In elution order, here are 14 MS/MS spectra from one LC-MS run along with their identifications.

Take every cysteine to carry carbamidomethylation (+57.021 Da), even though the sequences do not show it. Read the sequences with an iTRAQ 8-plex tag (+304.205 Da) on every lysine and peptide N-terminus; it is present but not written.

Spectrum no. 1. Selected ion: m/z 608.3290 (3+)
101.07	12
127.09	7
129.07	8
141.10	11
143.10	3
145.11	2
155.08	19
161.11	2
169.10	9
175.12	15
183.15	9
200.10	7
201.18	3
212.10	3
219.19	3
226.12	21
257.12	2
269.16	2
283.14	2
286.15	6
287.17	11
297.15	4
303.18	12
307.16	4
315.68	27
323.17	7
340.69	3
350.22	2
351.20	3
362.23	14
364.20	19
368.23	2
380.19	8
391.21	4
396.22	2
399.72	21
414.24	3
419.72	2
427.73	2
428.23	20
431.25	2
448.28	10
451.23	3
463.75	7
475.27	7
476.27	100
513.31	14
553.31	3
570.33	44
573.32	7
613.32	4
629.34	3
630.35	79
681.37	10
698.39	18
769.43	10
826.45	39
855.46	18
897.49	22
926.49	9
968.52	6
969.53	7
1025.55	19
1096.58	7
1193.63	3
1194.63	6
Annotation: y1 +R = 175.12; y3 +GA = 303.18; y5 +PI = 513.31; y6 +G = 570.33; y7 +Q = 698.39; y8 +A = 769.43; y9 +G = 826.45; y10 +A = 897.49; y11 +A = 968.52; y12 +G = 1025.55; y13 +A = 1096.58; y14 +P = 1193.63; b1 +G = 362.23; b2 +N = 476.27; b3 +P = 573.32; b4 +G = 630.35; b7 +PAG = 855.46; b8 +A = 926.49; y3-NH3 = 286.15; y6-NH3 = 553.31; y7-NH3 = 681.37; b4-NH3 = 613.32; a2 = 448.28; int(PG-CO) = 127.09; int(AG) = 129.07; int(PA-CO) = 141.10; int(PG) = 155.08; int(PA) = 169.10; int(AQ) = 200.10; int(NP) = 212.10; int(GPA) = 226.12; int(GAQ) = 257.12; int(QGP) = 283.14; int(PAGA) = 297.15; int(PGPA) = 323.17; int(PGPAG) = 380.19; imm Q = 101.07
Ranked matches:
1. GNPGPAGAAGAQGPIGAR (firm)
Monoisotopic mass: 1821.9752 Da | Protein: Collagen type I alpha 2 (COLlA2, E2IPR2) | Species: Ctenopharyngodon idella | Measured neutral mass: 1821.965 Da | Stretches of unproven order: P14-I15, G16-A17

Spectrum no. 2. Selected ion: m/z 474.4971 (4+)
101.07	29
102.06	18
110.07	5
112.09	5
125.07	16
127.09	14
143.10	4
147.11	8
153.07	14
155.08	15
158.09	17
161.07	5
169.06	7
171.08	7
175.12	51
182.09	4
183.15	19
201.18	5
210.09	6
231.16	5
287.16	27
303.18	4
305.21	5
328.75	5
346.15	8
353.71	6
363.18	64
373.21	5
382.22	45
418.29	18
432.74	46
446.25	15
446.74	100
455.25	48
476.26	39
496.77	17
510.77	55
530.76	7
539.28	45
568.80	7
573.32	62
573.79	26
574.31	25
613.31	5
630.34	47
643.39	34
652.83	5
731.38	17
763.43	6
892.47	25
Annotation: y1 +R = 175.12; y3 +GM = 363.18; y3++ = 182.09; y4 +L = 476.26; y5 +P = 573.32; y5++ = 287.16; y6 +G = 630.34; y7 +T = 731.38; b1++ +R = 231.16; b3++ +GS = 303.18; b4++ +T = 353.71; b5 +G = 763.43; b5++ = 382.22; b6 +E = 892.47; b6++ = 446.74; b7++ +Q = 510.77; b8++ +G = 539.28; y1-NH3 = 158.09; y3-NH3 = 346.15; y6-NH3 = 613.31; b5-H2O++ = 373.21; b8-NH3++ = 530.76; b9-H2O++ = 573.79; b11-H2O++ = 652.83; int(GP-CO) = 127.09; int(GP) = 155.08; imm Q = 101.07; imm E = 102.06; imm R-NH3 = 112.09
Ranked matches:
1. RGSTGEQGSTGPLGMR (firm)
Monoisotopic mass: 1893.9634 Da | Protein: Collagen type I alpha 2 (COLlA2, E2IPR2) | Species: Ctenopharyngodon idella | Measured neutral mass: 1893.959 Da | Stretches of unproven order: G2-S3, G14-M15

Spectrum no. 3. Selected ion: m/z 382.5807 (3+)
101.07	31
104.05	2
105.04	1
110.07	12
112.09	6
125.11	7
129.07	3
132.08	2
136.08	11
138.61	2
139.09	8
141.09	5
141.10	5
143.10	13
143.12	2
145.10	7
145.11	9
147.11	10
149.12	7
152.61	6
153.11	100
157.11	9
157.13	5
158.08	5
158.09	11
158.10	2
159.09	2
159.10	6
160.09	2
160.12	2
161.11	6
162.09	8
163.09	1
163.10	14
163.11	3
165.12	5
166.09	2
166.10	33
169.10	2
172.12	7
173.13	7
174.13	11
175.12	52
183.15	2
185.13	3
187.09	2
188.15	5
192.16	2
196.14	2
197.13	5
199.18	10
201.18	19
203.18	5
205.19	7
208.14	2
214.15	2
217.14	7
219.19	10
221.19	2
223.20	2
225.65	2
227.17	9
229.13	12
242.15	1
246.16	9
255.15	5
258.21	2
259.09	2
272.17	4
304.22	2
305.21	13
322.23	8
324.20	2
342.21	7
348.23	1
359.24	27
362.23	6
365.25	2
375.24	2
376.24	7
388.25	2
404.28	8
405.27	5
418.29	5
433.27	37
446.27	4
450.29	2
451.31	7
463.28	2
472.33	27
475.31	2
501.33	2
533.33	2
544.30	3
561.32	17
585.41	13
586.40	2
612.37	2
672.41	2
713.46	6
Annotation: y1 +R = 175.12; y2 +A = 246.16; y3 +L = 359.24; y4 +I = 472.33; y5 +L = 585.41; y6 +Q = 713.46; b1 +Q = 433.27; b2 +Q = 561.32; y1-H2O = 157.11; y1-NH3 = 158.09; y2-NH3 = 229.13; y3-NH3 = 342.21; b2-NH3 = 544.30; a1 = 405.27; a2 = 533.33; imm Q = 101.07; imm R-NH3 = 112.09
Ranked matches:
1. QQLILAR (firm)
Monoisotopic mass: 1144.7235 Da | Measured neutral mass: 1144.720 Da | Stretches of unproven order: none

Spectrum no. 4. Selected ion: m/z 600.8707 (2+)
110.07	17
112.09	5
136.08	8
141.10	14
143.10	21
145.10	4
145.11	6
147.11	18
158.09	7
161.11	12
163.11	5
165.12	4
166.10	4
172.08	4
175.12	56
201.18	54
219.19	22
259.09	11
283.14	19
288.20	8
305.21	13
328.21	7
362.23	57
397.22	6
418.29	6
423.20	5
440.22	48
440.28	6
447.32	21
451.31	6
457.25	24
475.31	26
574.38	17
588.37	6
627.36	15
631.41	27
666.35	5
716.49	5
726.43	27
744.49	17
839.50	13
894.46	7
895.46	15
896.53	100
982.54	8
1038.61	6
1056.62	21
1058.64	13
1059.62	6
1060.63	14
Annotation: y1 +R = 175.12; y4 +PGQ = 457.25; y6 +GL = 627.36; y7 +V = 726.43; y8 +I = 839.50; b1 +G = 362.23; b2 +I = 475.31; b3 +V = 574.38; b4 +G = 631.41; b5 +L = 744.49; y1-NH3 = 158.09; y4-NH3 = 440.22; a2 = 447.32; a5 = 716.49; int(PGQ) = 283.14; imm R-NH3 = 112.09; tag ion = 305.21
Ranked matches:
1. GIVGLPGQR (good)
Monoisotopic mass: 1199.7293 Da | Protein: Collagen type I alpha 1 (COLlA1, E2GK07) | Species: Ctenopharyngodon idella | Measured neutral mass: 1199.727 Da | Stretches of unproven order: P6-Q8

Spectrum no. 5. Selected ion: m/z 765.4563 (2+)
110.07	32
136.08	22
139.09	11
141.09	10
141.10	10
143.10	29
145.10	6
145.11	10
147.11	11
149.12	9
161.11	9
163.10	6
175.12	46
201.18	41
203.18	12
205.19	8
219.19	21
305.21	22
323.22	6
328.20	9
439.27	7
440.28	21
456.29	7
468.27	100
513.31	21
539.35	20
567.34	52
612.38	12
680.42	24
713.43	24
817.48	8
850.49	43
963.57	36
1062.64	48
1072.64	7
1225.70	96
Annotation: y1 +R = 175.12; y4 +PIA = 456.29; y5 +G = 513.31; y6 +V = 612.38; y7 +T = 713.43; y8 +H = 850.49; y9 +I = 963.57; y10 +V = 1062.64; b1 +Y = 468.27; b2 +V = 567.34; b3 +I = 680.42; b4 +H = 817.48; y4-NH3 = 439.27; a1 = 440.28; a2 = 539.35; imm H = 110.07; imm Y = 136.08; tag ion = 305.21
Ranked matches:
1. YVIHTVGPIAR (firm)
Monoisotopic mass: 1528.9033 Da | Measured neutral mass: 1528.898 Da | Stretches of unproven order: P8-A10

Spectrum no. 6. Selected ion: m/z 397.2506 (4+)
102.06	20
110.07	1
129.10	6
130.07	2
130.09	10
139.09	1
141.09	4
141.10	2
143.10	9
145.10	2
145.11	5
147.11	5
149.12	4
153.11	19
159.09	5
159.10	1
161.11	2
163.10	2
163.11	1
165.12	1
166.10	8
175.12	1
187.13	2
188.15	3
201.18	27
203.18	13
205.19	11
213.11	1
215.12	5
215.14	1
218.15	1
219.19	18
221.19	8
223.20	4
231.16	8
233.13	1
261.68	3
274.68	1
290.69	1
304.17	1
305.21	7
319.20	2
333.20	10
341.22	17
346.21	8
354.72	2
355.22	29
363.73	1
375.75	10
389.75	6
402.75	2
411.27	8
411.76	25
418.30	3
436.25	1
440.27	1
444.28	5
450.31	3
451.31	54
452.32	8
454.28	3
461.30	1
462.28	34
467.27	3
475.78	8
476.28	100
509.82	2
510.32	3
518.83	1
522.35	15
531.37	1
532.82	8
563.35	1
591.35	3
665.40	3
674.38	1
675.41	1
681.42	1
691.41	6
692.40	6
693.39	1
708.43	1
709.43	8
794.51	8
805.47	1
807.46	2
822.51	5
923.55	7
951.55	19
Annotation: y1 +K = 451.31; y2 +A = 522.35; y2++ = 261.68; b1++ +R = 231.16; b3 +FT = 709.43; b3++ = 355.22; b4 +I = 822.51; b4++ = 411.76; b5 +E = 951.55; b5++ = 476.28; b6++ +L = 532.82; b2-NH3 = 591.35; b3-H2O = 691.41; b3-NH3 = 692.40; b3-H2O++ = 346.21; b4-H2O++ = 402.75; b5-H2O++ = 467.27; a4 = 794.51; a5 = 923.55; int(TI) = 215.14; imm E = 102.06; tag ion = 305.21
Ranked matches:
1. RFTIELAK (firm)
Monoisotopic mass: 1584.9813 Da | Measured neutral mass: 1584.973 Da | Stretches of unproven order: F2-T3

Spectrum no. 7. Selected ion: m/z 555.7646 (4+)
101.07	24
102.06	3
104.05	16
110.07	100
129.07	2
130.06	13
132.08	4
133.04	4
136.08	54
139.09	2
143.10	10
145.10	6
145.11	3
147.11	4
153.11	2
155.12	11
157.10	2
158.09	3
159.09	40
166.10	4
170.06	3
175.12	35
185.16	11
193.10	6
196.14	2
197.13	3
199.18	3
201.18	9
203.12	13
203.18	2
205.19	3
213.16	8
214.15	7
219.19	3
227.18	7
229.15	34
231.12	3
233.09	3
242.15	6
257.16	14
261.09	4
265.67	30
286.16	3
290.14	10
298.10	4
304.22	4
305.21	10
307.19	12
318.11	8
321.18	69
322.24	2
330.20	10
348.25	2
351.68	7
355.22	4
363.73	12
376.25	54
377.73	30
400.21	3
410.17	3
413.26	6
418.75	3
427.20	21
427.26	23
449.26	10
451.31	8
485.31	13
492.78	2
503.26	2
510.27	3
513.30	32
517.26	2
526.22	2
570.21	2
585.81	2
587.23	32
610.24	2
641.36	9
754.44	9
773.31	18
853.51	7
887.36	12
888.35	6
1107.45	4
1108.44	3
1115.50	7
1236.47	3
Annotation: y1 +R = 175.12; y2 +D = 290.14; y3 +H = 427.20; y4 +C = 587.23; y5 +W = 773.31; y6 +N = 887.36; y8 +GY = 1107.45; y9 +E = 1236.47; b1 +A = 376.25; b2 +H = 513.30; b2++ = 257.16; b3 +Q = 641.36; b3++ = 321.18; b4 +L = 754.44; b4++ = 377.73; b5 +V = 853.51; b5++ = 427.26; b6++ +M = 492.78; b8++ +EG = 585.81; y1-NH3 = 158.09; y3-NH3 = 410.17; y4-NH3 = 570.21; y9-NH3++ = 610.24; b5-NH3++ = 418.75; a1 = 348.25; a2 = 485.31; int(LV-CO) = 185.16; int(VM-CO) = 203.12; int(LV) = 213.16; int(QL-CO) = 214.15; int(VM) = 231.12; int(QL) = 242.15; int(CH) = 298.10; int(MEG) = 318.11; imm Q = 101.07; imm E = 102.06; imm M = 104.05; imm H = 110.07; imm C(cam) = 133.04; imm Y = 136.08; imm W = 159.09; tag ion = 305.21
Ranked matches:
1. AHQLVMEGYNWCHDR (firm)
Monoisotopic mass: 2219.0307 Da | Measured neutral mass: 2219.029 Da | Stretches of unproven order: none

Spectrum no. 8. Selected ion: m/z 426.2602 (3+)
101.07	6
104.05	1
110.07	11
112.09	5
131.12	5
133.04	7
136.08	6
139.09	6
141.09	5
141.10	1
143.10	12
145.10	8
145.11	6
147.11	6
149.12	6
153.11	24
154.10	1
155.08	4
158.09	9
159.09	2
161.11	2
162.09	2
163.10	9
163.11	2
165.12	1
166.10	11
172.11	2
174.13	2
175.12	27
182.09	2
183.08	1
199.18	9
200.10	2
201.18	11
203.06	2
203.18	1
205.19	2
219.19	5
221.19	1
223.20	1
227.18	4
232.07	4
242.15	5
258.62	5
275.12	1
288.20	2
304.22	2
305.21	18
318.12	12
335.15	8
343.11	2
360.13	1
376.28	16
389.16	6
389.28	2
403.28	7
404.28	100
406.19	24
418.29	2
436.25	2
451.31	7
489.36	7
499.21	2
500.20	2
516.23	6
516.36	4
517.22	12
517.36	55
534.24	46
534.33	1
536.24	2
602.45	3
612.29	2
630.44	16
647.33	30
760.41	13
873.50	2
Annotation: y1 +R = 175.12; y2 +C = 335.15; y3 +A = 406.19; y4 +Q = 534.24; y5 +I = 647.33; y6 +L = 760.41; y7 +I = 873.50; b1 +V = 404.28; b2 +I = 517.36; b3 +L = 630.44; y1-NH3 = 158.09; y2-NH3 = 318.12; y3-NH3 = 389.16; y4-H2O = 516.23; y4-NH3 = 517.22; a1 = 376.28; a2 = 489.36; a3 = 602.45; int(QA-CO) = 172.11; int(IL-CO) = 199.18; int(QA) = 200.10; int(IL) = 227.18; int(AC) = 232.07; int(IQ) = 242.15; int(QAC) = 360.13; imm Q = 101.07; imm R-NH3 = 112.09; imm C(cam) = 133.04
Ranked matches:
1. VILIQACR (good)
Monoisotopic mass: 1275.7640 Da | Measured neutral mass: 1275.759 Da | Stretches of unproven order: none

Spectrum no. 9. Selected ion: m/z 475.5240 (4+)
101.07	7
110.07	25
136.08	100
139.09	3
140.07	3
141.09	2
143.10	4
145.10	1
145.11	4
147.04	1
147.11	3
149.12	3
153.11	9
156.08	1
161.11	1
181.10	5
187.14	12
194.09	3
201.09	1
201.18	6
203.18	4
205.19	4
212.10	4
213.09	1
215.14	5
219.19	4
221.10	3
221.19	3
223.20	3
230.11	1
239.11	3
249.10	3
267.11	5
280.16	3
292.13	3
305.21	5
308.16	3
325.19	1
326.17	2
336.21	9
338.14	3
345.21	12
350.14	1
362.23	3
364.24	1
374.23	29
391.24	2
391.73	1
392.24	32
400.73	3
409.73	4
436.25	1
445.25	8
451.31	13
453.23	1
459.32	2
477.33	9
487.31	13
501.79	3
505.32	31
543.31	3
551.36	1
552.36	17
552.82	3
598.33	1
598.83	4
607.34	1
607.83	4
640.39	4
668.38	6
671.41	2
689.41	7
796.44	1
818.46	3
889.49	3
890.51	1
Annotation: y1 +K = 451.31; y2 +T = 552.36; y3 +H = 689.41; y3++ = 345.21; y4 +E = 818.46; y4++ = 409.73; y5 +A = 889.49; y5++ = 445.25; y6++ +I = 501.79; b1 +S = 392.24; b2 +L = 505.32; b3 +Y = 668.38; b4 +Q = 796.44; y3-H2O = 671.41; y3-H2O++ = 336.21; y4-H2O++ = 400.73; y5-H2O++ = 436.25; y7-H2O++ = 543.31; y8-H2O++ = 607.34; y8-NH3++ = 607.83; b2-H2O = 487.31; a1 = 364.24; a2 = 477.33; a3 = 640.39; int(TI-CO) = 187.14; int(AE) = 201.09; int(TI) = 215.14; int(HT-H2O) = 221.10; int(HT) = 239.11; int(YQ) = 292.13; int(AEH) = 338.14; imm Q = 101.07; imm H = 110.07; imm Y = 136.08; tag ion = 305.21
Ranked matches:
1. SLYQTIAEHTK (firm)
Monoisotopic mass: 1898.0723 Da | Protein: Annexin (A0A9E8JZ64) | Species: Ctenopharyngodon idella | Measured neutral mass: 1898.067 Da | Stretches of unproven order: none

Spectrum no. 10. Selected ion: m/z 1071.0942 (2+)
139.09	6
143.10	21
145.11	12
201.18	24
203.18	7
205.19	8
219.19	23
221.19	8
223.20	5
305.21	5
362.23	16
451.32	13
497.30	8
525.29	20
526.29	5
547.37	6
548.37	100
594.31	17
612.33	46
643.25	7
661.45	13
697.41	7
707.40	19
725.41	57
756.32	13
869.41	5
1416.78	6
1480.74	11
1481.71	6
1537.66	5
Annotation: y1 +K = 451.32; y2 +P = 548.37; y3 +L = 661.45; y9 = 1416.78; b1 +G = 362.23; b2 +Y = 525.29; b3 +S = 612.33; b4 +I = 725.41; b10 = 1480.74; b3-H2O = 594.31; b4-H2O = 707.40; a2 = 497.30; a4 = 697.41; int(PECQQ) = 643.25; tag ion = 305.21
Ranked matches:
1. GYSIPECQQLLPK (firm)
Monoisotopic mass: 2140.1812 Da | Protein: Citrate synthase (CS, I3RLL2) | Species: Ctenopharyngodon idella | Measured neutral mass: 2140.174 Da | Stretches of unproven order: P5-L10

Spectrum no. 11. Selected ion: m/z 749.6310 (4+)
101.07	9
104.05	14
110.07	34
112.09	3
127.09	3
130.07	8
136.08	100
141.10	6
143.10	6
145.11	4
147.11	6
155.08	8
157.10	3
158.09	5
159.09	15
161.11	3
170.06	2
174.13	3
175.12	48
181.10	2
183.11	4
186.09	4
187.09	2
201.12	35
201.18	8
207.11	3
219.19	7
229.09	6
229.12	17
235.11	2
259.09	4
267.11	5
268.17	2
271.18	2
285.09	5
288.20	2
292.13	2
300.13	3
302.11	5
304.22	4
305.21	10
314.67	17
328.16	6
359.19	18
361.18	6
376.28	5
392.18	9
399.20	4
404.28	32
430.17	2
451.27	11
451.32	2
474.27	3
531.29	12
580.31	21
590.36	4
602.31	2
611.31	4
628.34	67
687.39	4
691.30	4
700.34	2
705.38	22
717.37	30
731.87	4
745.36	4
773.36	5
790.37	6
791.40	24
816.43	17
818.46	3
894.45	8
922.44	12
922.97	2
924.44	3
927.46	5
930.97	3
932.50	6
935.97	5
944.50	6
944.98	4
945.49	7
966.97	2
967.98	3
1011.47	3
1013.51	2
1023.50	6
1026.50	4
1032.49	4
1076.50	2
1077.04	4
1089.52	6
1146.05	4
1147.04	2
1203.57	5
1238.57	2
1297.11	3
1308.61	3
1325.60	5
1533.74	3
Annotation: y1 +R = 175.12; y2 +L = 288.20; y3 +Y = 451.27; y12 = 1533.74; y15++ +ENR = 966.97; y16++ +M = 1032.49; y17++ +N = 1089.52; y18++ +L = 1146.05; y19++ +D = 1203.57; b1 +V = 404.28; b2 +W = 590.36; b3 +D = 705.38; b4 +L = 818.46; b5 +N = 932.50; b9++ = 731.87; y1-NH3 = 158.09; y2-NH3 = 271.18; y8-NH3 = 1076.50; y16-H2O++ = 1023.50; a1 = 376.28; p-NH3++++ = 745.36; imm Q = 101.07; imm M = 104.05; imm H = 110.07; imm R-NH3 = 112.09; imm Y = 136.08; imm W = 159.09; tag ion = 305.21
Ranked matches:
1. VWDLNMENRPIETYQVHDYLR (firm)
Monoisotopic mass: 2994.4965 Da | Measured neutral mass: 2994.495 Da | Stretches of unproven order: E7-R9, P10-D18

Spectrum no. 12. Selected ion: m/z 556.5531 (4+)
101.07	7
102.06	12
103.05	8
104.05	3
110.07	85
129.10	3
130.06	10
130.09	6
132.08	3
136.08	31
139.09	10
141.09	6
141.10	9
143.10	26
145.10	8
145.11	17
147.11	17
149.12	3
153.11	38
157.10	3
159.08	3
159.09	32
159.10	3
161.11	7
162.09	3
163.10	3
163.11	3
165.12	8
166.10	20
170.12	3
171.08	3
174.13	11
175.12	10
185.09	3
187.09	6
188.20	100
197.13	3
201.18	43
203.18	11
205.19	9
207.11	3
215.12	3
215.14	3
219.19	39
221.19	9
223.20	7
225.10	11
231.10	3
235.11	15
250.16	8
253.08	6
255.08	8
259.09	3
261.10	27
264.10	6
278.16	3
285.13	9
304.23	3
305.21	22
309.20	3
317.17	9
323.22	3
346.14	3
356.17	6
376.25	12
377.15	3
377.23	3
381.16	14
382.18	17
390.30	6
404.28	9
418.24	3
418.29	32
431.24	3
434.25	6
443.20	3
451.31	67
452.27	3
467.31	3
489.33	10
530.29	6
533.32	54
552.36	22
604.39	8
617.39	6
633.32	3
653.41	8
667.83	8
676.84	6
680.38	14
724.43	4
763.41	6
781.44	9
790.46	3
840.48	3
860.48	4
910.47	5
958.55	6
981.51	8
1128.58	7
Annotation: y1 +K = 451.31; y2 +T = 552.36; y3 +T = 653.41; y6 +SFA = 958.55; b1 +I = 418.29; b2 +D = 533.32; b3 +F = 680.38; b4 +T = 781.44; b5 +E = 910.47; b6 +A = 981.51; b7 +F = 1128.58; b8++ +H = 633.32; b9++ +S = 676.84; b4-H2O = 763.41; b9-H2O++ = 667.83; a1 = 390.30; int(AFH) = 356.17; imm E = 102.06; imm H = 110.07; tag ion = 305.21
Ranked matches:
1. IDFTEAFHSFATTK (firm)
Monoisotopic mass: 2222.1833 Da | Protein: Scavenger receptor class B, member 2a (scarb2a, A0A3Q9D437) | Species: Ctenopharyngodon idella | Measured neutral mass: 2222.183 Da | Stretches of unproven order: F10-A11

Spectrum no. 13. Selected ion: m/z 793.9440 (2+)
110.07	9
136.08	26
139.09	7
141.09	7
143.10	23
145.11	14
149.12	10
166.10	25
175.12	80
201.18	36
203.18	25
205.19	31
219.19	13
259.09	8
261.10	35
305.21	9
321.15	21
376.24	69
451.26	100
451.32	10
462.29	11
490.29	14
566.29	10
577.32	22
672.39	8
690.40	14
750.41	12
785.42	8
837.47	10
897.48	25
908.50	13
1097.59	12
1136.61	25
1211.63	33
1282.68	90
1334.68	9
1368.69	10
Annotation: y1 +R = 175.12; y3 +LY = 451.26; y4 +D = 566.29; y6 +AL = 750.41; y7 +F = 897.48; y9 +SL = 1097.59; y10 +N = 1211.63; b1 +A = 376.24; b2 +N = 490.29; b3 +S = 577.32; b4 +L = 690.40; b5 +F = 837.47; b6 +A = 908.50; b8 +LD = 1136.61; y2-NH3 = 321.15; b4-H2O = 672.39; a2 = 462.29; p-NH3++ = 785.42; imm Y = 136.08; tag ion = 305.21
Ranked matches:
1. ANSLFALDLYR (firm)
Monoisotopic mass: 1585.8771 Da | Protein: Leukocyte elastase inhibitor (serpinB1, A0A4D6D1K8) | Species: Ctenopharyngodon idella | Measured neutral mass: 1585.873 Da | Stretches of unproven order: L9-Y10

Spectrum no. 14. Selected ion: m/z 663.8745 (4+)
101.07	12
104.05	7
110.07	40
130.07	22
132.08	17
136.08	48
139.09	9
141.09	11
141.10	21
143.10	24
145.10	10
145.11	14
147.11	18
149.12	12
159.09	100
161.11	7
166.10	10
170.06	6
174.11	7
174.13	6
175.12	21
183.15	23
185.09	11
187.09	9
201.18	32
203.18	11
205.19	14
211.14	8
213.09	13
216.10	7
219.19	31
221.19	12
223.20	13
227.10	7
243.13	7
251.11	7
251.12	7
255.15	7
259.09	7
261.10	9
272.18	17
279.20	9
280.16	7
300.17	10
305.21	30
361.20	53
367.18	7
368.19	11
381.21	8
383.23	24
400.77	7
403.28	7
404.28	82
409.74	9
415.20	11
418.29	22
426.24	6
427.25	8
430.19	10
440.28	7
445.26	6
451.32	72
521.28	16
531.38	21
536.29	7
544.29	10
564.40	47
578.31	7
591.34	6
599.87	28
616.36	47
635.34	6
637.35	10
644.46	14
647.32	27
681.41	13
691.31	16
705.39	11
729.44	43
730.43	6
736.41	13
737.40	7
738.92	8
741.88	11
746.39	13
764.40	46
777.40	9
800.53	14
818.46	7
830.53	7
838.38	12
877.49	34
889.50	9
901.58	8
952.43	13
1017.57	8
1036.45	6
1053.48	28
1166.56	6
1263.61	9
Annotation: y1 +K = 451.32; y2 +L = 564.40; y4 +HV = 800.53; y4++ = 400.77; y5 +T = 901.58; y8++ +PSL = 599.87; y9++ +Y = 681.41; y10++ +D = 738.92; b2 +TD = 521.28; b3 +G = 578.31; b5 +SV = 764.40; b6 +I = 877.49; b4-H2O = 647.32; b5-H2O = 746.39; a5 = 736.41; imm H = 110.07; imm Y = 136.08; imm W = 159.09; tag ion = 305.21
Ranked matches:
1. TDGSVIWLDYPSLTHVLK (firm)
Monoisotopic mass: 2651.4784 Da | Measured neutral mass: 2651.469 Da | Stretches of unproven order: T1-D2, S4-V5, W7-L8, P11-L13, H15-V16

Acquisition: Cleavage enzyme: trypsin. The instrument used was Q Exactive.